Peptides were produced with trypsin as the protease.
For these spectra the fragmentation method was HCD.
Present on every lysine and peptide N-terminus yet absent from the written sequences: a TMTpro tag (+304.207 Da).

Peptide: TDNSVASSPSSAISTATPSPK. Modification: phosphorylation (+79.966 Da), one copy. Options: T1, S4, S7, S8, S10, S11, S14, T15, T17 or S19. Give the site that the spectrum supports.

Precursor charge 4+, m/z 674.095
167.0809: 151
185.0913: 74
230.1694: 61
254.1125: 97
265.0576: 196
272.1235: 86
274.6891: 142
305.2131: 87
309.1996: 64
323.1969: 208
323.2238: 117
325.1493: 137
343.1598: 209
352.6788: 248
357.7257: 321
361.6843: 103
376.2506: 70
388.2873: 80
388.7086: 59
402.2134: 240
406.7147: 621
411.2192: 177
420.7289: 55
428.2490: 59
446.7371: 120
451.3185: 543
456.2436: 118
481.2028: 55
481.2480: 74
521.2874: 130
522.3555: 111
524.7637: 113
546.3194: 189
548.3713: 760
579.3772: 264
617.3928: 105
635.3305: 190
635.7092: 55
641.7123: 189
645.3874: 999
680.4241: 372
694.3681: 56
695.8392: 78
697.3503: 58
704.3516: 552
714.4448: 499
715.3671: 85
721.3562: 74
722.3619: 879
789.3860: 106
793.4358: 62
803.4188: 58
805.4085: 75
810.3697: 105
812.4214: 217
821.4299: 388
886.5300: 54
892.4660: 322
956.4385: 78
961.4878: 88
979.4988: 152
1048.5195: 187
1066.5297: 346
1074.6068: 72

Agreement with y4^2+ at 406.7147, y3 at 715.3671 and y4 at 812.4214 is found for S19 but not for T17. Modification at S19 explains y4^2+ at 406.7147, y3 at 715.3671 and y4 at 812.4214; modification at T15 does not. Judged by y4^2+ at 406.7147, y3 at 715.3671 and y4 at 812.4214, the fit is to S19 and not to S14. Position of the modification: S19. Written out: TDNSVASSPSSAISTATPS(+79.97)PK.

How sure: confident
Peaks accounted for: b4 = 722.3619; y2 = 548.3713; y4^2+ = 406.7147; b4-18 = 704.3516; y1 = 451.3185; y4-98 = 714.4448; b5 = 821.4299; b8 = 1066.5297; b6 = 892.4660; y4-98^2+ = 357.7257; y4 = 812.4214; internal ASSP = 343.1598; internal PS(+79.97) = 265.0576; b3 = 635.3305; b8-18 = 1048.5195; b7 = 979.4988; internal SP-18 = 167.0809; y2^2+ = 274.6891; b2 = 521.2874; internal PSSAI = 456.2436; y3-98 = 617.3928; internal SSP-18 = 254.1125; b7-18 = 961.4878; whole tag = 305.2131; internal SSP = 272.1235; y3 = 715.3671; y13-18^2+ = 805.4085; internal SP = 185.0913; y8-98 = 1074.6068; y3-98^2+ = 309.1996; a5 = 793.4358; b5-18 = 803.4188; a4 = 694.3681; y6-98 = 886.5300